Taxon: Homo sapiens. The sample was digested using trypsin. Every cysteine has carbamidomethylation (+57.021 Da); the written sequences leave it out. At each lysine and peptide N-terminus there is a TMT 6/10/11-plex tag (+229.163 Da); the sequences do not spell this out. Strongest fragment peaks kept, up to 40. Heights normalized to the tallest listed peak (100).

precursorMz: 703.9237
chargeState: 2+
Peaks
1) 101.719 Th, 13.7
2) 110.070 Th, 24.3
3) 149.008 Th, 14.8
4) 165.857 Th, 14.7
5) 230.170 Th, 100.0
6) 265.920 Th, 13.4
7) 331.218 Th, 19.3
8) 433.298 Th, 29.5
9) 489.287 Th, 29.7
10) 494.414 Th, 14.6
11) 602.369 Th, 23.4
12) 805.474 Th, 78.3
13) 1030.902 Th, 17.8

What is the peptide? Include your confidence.
TGTLPFQGK
Reliability: secure, 99%

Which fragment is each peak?
230.170 [tag ion] | 805.474 [y5] | 489.287 [b3] | 433.298 [y2] | 602.369 [b4] | 331.218 [b1]

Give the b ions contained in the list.
b1, b3 and b4.